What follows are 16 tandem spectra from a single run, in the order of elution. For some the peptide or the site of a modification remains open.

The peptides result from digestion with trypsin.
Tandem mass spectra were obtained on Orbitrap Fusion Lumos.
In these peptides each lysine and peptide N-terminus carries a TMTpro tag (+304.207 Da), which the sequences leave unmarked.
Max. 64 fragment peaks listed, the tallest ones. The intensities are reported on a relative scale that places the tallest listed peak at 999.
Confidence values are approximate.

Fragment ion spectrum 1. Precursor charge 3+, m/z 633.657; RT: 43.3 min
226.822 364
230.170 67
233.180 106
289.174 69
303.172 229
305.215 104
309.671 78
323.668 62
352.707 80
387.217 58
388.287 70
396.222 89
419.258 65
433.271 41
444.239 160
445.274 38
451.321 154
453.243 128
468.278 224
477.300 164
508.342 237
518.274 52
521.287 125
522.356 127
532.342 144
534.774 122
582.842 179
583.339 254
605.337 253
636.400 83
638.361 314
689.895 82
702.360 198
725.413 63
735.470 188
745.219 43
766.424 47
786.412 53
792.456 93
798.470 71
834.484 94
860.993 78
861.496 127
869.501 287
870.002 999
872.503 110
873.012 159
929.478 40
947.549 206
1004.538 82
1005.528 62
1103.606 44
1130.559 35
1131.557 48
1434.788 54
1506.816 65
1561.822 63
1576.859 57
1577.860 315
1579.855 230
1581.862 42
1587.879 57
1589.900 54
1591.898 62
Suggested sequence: YHVSNYQPSPM(ox)VR at M+1
Confidence: 0.95
Mods: oxidation on M11
Chemical formula: C78[13C]7H129N21[15N]2O24S
Theoretical neutral mass: 1896.9477 Da
Explained intensity: 26%
Cleavages seen: 8 of 12
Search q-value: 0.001
Residues whose order the peaks leave open: P8-S9, P10-R13
Ions assigned: 518.274 = y_4; 702.360 = y_6; 468.278 = b_1; 605.337 = b_2; 303.172 = b_2^2+; 352.707 = b_3^2+; 396.222 = b_4^2+; 453.243 = b_5^2+; 534.774 = b_6^2+; 638.361 = y_6-CH4SO; 766.424 = y_7-CH4SO; 929.478 = y_8-CH4SO; 1130.559 = y_10-CH4SO; 387.217 = b_4-H2O^2+; 444.239 = b_5-H2O^2+; 305.215 = tag ion; 1131.557 = y_10-CH4SO isotope

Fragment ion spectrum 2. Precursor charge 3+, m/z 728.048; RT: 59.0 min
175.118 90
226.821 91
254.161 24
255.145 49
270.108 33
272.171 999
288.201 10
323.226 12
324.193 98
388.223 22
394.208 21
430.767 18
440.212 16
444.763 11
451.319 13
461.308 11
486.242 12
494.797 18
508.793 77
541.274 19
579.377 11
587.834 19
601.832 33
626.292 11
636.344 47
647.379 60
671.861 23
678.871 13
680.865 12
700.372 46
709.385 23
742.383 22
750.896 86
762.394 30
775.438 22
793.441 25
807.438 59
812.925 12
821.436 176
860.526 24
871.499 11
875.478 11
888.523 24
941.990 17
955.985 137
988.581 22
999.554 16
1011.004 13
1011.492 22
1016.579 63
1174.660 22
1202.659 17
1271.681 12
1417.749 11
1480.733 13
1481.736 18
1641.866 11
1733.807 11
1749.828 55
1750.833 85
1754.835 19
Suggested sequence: no confident match

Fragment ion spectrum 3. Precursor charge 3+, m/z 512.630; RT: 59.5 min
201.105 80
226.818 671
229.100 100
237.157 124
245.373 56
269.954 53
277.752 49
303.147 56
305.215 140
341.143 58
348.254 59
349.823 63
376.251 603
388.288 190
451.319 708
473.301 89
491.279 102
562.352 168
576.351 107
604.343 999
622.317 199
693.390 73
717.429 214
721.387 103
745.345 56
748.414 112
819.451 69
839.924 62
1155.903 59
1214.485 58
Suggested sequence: APMIADAE(-h2o)K
Confidence: 0.60
Also possible: APMIAD(-h2o)AEK, 0.30
Protein match: DNA-directed RNA polymerase subunit beta' (rpoC, Q6MJ10)
Residues: 638-646
Ions assigned under the best match: 451.319 = y_1; 562.352 = y_2; 748.414 = y_4; 819.451 = y_5; 376.251 = b_1; 473.301 = b_2; 604.343 = b_3; 717.429 = b_4; 348.254 = a_1; 576.351 = a_3; 201.105 = int(PM-CO); 229.100 = int(PM); 305.215 = tag ion

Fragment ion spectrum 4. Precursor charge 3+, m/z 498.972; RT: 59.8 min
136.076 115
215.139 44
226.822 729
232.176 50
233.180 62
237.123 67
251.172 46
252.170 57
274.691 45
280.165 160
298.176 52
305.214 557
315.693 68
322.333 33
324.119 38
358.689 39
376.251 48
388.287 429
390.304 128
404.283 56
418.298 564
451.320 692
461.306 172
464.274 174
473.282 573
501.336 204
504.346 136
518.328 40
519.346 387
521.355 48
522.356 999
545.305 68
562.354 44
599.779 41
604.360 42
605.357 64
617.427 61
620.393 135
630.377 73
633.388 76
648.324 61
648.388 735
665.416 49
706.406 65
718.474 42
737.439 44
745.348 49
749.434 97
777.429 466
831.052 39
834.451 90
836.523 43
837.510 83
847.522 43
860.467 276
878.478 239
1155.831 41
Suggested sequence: none found

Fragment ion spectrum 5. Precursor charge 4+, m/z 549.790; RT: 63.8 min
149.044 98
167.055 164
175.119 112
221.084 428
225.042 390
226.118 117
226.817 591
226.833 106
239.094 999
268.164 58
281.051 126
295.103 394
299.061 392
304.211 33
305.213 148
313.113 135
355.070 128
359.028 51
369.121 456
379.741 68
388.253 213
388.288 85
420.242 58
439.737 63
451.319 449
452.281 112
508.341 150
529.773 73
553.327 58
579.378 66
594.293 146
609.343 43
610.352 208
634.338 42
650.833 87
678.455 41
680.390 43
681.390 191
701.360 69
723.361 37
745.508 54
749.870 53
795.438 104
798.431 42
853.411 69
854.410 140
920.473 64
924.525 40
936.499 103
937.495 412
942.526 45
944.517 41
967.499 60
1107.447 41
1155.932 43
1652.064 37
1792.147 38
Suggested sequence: FTGANTLEVEGENGK, carrying a sodium ion in place of a proton (+21.982 Da) at an undetermined site
Confidence: 0.90
Ions assigned: 451.319 = y_1; 508.341 = y_2; 937.495 = y_6; 594.293 = y_8^2+; 650.833 = y_9^2+; 701.360 = y_10^2+; 452.281 = b_1; 553.327 = b_2; 610.352 = b_3; 681.390 = b_4; 795.438 = b_5; 920.473 = y_6-NH3; 749.870 = y_11-NH3^2+; 305.213 = tag ion

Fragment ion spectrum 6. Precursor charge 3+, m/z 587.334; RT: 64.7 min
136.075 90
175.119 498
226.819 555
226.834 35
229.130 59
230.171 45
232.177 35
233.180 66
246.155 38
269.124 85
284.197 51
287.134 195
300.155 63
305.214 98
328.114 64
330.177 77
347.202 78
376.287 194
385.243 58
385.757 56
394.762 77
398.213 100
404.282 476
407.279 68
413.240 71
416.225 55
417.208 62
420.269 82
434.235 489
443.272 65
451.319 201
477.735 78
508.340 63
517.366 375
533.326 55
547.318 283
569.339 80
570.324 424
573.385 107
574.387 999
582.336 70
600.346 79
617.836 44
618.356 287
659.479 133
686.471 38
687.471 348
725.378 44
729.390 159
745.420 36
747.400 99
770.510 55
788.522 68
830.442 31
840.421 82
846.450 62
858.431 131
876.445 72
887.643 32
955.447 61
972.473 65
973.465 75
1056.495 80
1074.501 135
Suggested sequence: unassigned

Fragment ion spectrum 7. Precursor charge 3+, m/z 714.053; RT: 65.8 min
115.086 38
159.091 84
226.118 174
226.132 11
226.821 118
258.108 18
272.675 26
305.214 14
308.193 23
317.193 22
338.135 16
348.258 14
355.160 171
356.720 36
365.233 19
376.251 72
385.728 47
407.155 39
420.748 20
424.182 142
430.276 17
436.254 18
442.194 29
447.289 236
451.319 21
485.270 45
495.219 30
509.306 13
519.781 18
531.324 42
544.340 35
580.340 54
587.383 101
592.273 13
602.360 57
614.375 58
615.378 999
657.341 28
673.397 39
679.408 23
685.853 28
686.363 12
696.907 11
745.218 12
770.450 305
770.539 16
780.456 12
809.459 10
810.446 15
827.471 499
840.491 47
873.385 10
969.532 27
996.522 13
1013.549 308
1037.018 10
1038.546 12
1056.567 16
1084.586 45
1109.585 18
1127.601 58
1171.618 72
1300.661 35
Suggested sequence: AAPAPQESAWGPAATIAAR
Confidence: 0.99
Mods: only the fixed ones
Chemical formula: C89[13C]7H151N25[15N]2O28
Theoretical neutral mass: 2139.1397 Da
Explained intensity: 80%
Cleavages seen: 15 of 18
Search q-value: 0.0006
Residues whose order the peaks leave open: P5-Q6, A17-R19
Ions assigned: 317.193 = y_3; 430.276 = y_4; 531.324 = y_5; 602.360 = y_6; 673.397 = y_7; 770.450 = y_8; 385.728 = y_8^2+; 827.471 = y_9; 1013.549 = y_10; 1084.586 = y_11; 1171.618 = y_12; 1300.661 = y_13; 376.251 = b_1; 447.289 = b_2; 544.340 = b_3; 615.378 = b_4; 840.491 = b_6; 969.532 = b_7; 1056.567 = b_8; 1127.601 = b_9; 809.459 = y_9-H2O; 810.446 = y_9-NH3; 996.522 = y_10-NH3; 1038.546 = b_8-H2O; 1109.585 = b_9-H2O; 348.258 = a_1; 587.383 = a_4; 226.118 = int(PQ); 258.108 = int(QE); 355.160 = int(PQE); 442.194 = int(PQES); 159.091 = imm(W); 305.214 = tag ion

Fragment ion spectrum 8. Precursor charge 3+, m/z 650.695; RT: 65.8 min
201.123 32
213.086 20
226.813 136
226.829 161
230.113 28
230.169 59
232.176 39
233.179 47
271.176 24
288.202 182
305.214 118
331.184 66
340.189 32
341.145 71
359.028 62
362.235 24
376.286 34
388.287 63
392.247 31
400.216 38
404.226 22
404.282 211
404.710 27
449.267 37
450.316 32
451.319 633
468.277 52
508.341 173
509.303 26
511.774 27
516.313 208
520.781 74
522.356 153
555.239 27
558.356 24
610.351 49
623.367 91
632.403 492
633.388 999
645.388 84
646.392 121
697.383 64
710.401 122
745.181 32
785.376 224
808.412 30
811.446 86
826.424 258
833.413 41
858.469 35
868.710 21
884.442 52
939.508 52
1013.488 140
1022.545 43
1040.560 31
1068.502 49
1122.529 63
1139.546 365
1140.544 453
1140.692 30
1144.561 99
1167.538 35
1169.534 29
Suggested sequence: GFTSEITVTSN(deam)GK
Confidence: 0.99
Mods: deamidation on N11
Chemical formula: C73[13C]14H142N16[15N]4O29
Theoretical neutral mass: 1949.0603 Da
Explained intensity: 25%
Cleavages seen: 12 of 12
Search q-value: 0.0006
Residues whose order the peaks leave open: none
Ions assigned: 451.319 = y_1; 508.341 = y_2; 623.367 = y_3; 710.401 = y_4; 811.446 = y_5; 362.235 = b_1; 509.303 = b_2; 610.351 = b_3; 697.383 = b_4; 826.424 = b_5; 939.508 = b_6; 1040.560 = b_7; 808.412 = b_5-H2O; 1022.545 = b_7-H2O; 305.214 = tag ion

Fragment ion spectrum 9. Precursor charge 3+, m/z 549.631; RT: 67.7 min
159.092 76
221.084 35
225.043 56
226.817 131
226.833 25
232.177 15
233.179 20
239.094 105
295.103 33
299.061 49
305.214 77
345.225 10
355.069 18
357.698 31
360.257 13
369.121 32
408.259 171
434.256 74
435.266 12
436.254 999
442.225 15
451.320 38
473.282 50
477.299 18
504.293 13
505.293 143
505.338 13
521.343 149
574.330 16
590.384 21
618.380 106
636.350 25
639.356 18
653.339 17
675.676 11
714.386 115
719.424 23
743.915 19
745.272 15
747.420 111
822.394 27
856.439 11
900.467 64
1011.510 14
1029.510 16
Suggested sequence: EALEWGT(-h2o)TGAGLR
Confidence: 0.85
Mods: dehydration on T7
Chemical formula: C67[13C]7H116N18[15N]2O22
Theoretical neutral mass: 1645.8749 Da
Explained intensity: 32%
Cleavages seen: 8 of 12
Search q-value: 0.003
Residues whose order the peaks leave open: G6-T7, G9-A10, G11-R13
Ions assigned: 345.225 = y_3; 473.282 = y_5; 574.330 = y_6; 714.386 = y_8; 357.698 = y_8^2+; 900.467 = y_9; 1029.510 = y_10; 434.256 = b_1; 505.293 = b_2; 618.380 = b_3; 747.420 = b_4; 639.356 = y_7-H2O; 442.225 = y_9-NH3^2+; 477.299 = a_2; 590.384 = a_3; 719.424 = a_4; 159.092 = imm(W); 305.214 = tag ion

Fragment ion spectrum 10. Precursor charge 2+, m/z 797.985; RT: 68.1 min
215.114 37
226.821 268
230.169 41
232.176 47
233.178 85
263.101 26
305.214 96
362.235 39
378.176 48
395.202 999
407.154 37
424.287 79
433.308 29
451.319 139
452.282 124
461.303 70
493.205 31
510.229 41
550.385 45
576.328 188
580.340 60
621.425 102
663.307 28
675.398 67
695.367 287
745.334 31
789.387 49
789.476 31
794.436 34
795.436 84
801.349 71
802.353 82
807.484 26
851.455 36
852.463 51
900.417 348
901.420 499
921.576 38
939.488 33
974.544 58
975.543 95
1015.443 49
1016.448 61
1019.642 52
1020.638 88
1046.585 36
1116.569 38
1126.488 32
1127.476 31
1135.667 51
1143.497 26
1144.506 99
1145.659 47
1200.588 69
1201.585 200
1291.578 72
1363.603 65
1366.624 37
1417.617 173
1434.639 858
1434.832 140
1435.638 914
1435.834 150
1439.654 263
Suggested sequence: GVN(deam)VLADAVK
Confidence: 0.90
Mods: deamidation on N3
Chemical formula: C59[13C]14H125N13[15N]4O21
Theoretical neutral mass: 1593.9587 Da
Explained intensity: 12%
Cleavages seen: 8 of 9
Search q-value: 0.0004
Residues whose order the peaks leave open: A6-D7
Ions assigned: 451.319 = y_1; 550.385 = y_2; 621.425 = y_3; 807.484 = y_5; 1019.642 = y_7; 362.235 = b_1; 461.303 = b_2; 576.328 = b_3; 675.398 = b_4; 974.544 = b_7; 433.308 = a_2; 789.476 = p-NH3^2+; 305.214 = tag ion

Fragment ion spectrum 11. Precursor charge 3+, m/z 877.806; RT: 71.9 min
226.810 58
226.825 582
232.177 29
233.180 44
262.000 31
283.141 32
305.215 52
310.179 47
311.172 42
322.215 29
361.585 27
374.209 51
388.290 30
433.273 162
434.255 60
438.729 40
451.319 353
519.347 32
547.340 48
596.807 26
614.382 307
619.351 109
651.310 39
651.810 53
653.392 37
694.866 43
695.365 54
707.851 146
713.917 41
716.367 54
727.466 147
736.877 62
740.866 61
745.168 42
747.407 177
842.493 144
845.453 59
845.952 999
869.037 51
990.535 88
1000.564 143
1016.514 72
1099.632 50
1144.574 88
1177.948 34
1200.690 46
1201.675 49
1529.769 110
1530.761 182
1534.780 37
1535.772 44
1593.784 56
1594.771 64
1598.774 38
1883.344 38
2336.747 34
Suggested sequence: QWQERGN(deam)NLTVSADLYK
Confidence: 0.55
Also possible: QWQERGNN(deam)LTVSADLYK, 0.30
Ions assigned under the best match: 451.319 = y_1; 614.382 = y_2; 727.466 = y_3; 842.493 = y_4; 1000.564 = y_6; 1099.632 = y_7; 433.273 = b_1; 619.351 = b_2; 747.407 = b_3; 716.367 = b_9^2+; 651.310 = b_8-NH3^2+; 707.851 = b_9-NH3^2+; 305.215 = tag ion; 651.810 = b_8-NH3^2+ isotope

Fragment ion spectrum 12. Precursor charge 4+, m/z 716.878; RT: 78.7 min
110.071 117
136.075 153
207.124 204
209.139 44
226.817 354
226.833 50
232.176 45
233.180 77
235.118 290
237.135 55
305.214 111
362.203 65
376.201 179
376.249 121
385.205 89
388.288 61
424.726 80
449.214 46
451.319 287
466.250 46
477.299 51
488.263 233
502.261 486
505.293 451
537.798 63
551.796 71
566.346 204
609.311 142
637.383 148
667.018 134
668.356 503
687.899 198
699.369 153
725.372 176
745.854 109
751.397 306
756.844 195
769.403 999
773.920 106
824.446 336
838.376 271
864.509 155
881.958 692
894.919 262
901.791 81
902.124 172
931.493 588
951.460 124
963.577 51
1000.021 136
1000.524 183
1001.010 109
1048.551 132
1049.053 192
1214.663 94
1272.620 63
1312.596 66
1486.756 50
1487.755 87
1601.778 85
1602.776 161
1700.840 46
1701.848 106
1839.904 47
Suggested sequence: AEYTPHVDTGDYIIVLNADK plus a sodium ion in place of a proton (+21.982 Da), site not determined
Confidence: 0.90
Ions assigned: 451.319 = y_1; 566.346 = y_2; 637.383 = y_3; 864.509 = y_5; 963.577 = y_6; 773.920 = y_11^2+; 824.446 = y_12^2+; 881.958 = y_13^2+; 931.493 = y_14^2+; 1000.021 = y_15^2+; 667.018 = y_15^3+; 1048.551 = y_16^2+; 699.369 = y_16^3+; 376.249 = b_1; 505.293 = b_2; 668.356 = b_3; 769.403 = b_4; 502.261 = b_6^2+; 551.796 = b_7^2+; 609.311 = b_8^2+; 756.844 = b_11^2+; 838.376 = b_12^2+; 894.919 = b_13^2+; 951.460 = b_14^2+; 751.397 = b_4-H2O; 477.299 = a_2; 207.124 = int(PH-CO); 209.139 = int(HV-CO); 235.118 = int(PH); 237.135 = int(HV); 449.214 = int(PHVD); 110.071 = imm(H); 136.075 = imm(Y); 305.214 = tag ion; 1000.524 = y_15^2+ isotope; 1049.053 = y_16^2+ isotope

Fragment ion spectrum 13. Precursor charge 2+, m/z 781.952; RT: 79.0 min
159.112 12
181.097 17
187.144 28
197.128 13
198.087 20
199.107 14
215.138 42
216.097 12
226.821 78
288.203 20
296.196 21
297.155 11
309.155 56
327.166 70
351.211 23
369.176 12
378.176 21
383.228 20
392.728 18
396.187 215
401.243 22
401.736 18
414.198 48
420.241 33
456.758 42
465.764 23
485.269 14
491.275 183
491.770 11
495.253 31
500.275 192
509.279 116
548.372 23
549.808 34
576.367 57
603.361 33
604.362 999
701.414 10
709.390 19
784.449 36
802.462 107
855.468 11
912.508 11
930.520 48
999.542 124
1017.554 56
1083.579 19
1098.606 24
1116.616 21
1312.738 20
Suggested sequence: DAIPTQSVLTIT
Confidence: 0.99
Mods: only the fixed ones
Chemical formula: C63[13C]7H120N14[15N]2O23
Theoretical neutral mass: 1561.8888 Da
Explained intensity: 65%
Cleavages seen: 8 of 11
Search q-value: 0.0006
Residues whose order the peaks leave open: L9-T12
Ions assigned: 420.241 = b_1; 491.275 = b_2; 604.362 = b_3; 701.414 = b_4; 802.462 = b_5; 930.520 = b_6; 1017.554 = b_7; 1116.616 = b_8; 215.138 = y_2-H2O; 784.449 = b_5-H2O; 912.508 = b_6-H2O; 999.542 = b_7-H2O; 1098.606 = b_8-H2O; 1312.738 = b_10-H2O; 576.367 = a_3; 181.097 = int(PT-H2O); 198.087 = int(QS-H2O); 199.107 = int(PT); 216.097 = int(QS); 309.155 = int(PTQ-H2O); 327.166 = int(PTQ); 383.228 = int(AIPT); 414.198 = int(PTQS)

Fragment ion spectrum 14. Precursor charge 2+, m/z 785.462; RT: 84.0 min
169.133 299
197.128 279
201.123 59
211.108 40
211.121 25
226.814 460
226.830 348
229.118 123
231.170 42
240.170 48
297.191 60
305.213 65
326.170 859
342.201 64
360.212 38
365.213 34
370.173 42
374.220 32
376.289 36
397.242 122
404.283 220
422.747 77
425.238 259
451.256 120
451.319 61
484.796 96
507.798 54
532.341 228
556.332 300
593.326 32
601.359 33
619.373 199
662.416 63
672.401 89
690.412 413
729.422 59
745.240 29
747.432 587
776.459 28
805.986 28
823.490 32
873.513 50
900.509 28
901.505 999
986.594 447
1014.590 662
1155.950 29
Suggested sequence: VQSAGPGIPVEVL
Confidence: 0.99
Mods: only the fixed ones
Chemical formula: C65[13C]7H121N15[15N]2O21
Theoretical neutral mass: 1568.9098 Da
Explained intensity: 80%
Cleavages seen: 9 of 12
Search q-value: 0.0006
Protein match: Translation initiation factor IF-2 (infB, Q6MMS6)
Residues: 698-710
Residues whose order the peaks leave open: P6-G7, P9-V10, V12-L13
Ions assigned: 231.170 = y_2; 360.212 = y_3; 556.332 = y_5; 823.490 = y_8; 404.283 = b_1; 532.341 = b_2; 619.373 = b_3; 690.412 = b_4; 747.432 = b_5; 901.505 = b_7; 1014.590 = b_8; 342.201 = y_3-H2O; 601.359 = b_3-H2O; 672.401 = b_4-H2O; 729.422 = b_5-H2O; 376.289 = a_1; 662.416 = a_4; 873.513 = a_7; 986.594 = a_8; 776.459 = p-H2O^2+; 169.133 = int(PV-CO); 197.128 = int(PV); 201.123 = int(VE-CO); 211.108 = int(VE-H2O); 229.118 = int(VE); 326.170 = int(PVE); 425.238 = int(PVEV); 593.326 = int(PGIPVE); 305.213 = tag ion

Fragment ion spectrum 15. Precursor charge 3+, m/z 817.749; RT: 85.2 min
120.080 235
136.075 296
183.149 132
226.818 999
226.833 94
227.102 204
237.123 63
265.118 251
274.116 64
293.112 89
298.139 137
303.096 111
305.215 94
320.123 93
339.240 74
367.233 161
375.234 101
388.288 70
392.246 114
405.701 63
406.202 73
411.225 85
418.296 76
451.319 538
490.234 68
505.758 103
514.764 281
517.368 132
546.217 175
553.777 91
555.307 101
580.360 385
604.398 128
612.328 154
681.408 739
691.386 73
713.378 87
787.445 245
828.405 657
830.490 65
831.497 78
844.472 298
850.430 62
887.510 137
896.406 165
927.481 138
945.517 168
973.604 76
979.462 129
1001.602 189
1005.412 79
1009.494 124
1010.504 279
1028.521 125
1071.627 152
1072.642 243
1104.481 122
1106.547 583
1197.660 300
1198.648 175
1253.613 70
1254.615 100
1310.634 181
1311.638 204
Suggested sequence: SYGTDVTLGFPINEYN(deam)SLR
Confidence: 0.65
Also possible: SYGTDVTLGFPIN(deam)EYNSLR, 0.30
Ions assigned under the best match: 375.234 = y_3; 896.406 = y_7; 1009.494 = y_8; 1106.547 = y_9; 553.777 = y_9^2+; 1253.613 = y_10; 1310.634 = y_11; 392.246 = b_1; 555.307 = b_2; 612.328 = b_3; 713.378 = b_4; 828.405 = b_5; 927.481 = b_6; 1028.521 = b_7; 237.123 = y_4-NH3^2+; 1010.504 = b_7-H2O; 120.080 = imm(F); 136.075 = imm(Y); 305.215 = tag ion; 1254.615 = y_10 isotope; 1311.638 = y_11 isotope

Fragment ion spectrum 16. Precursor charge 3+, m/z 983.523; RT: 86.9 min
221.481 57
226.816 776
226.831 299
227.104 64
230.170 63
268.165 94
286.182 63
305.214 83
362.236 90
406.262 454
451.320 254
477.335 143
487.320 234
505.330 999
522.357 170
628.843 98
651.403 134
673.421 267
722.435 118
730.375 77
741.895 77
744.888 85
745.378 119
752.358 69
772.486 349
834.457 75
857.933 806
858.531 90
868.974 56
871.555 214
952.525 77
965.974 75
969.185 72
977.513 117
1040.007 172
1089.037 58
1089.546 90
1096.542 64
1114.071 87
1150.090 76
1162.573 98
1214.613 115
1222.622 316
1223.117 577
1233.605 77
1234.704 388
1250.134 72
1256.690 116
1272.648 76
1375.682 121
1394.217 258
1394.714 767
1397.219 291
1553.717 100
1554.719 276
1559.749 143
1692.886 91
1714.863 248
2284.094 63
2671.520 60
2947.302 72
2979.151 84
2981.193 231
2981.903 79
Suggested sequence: TVPAVVFTDPEIAAAGMTEAEAK with a sodium ion in place of a proton (+21.982 Da) (unlocalised)
Confidence: 0.90
Protein match: Dihydrolipoyl dehydrogenase (pdhD, Q6MPR7)
Residues: 345-367
Ions assigned: 451.320 = y_1; 522.357 = y_2; 651.403 = y_3; 722.435 = y_4; 1162.573 = y_8; 1233.605 = y_9; 1375.682 = y_11; 744.888 = y_12^2+; 1714.863 = y_14; 857.933 = y_14^2+; 965.974 = y_16^2+; 1089.037 = y_18^2+; 1222.622 = y_21^2+; 406.262 = b_1; 505.330 = b_2; 673.421 = b_4; 772.486 = b_5; 871.555 = b_6; 1234.704 = b_9; 487.320 = b_2-H2O; 477.335 = a_2; 977.513 = p-H2O^3+; 227.104 = int(PE); 268.165 = int(VPA); 305.214 = tag ion; 1089.546 = y_18^2+ isotope; 1223.117 = y_21^2+ isotope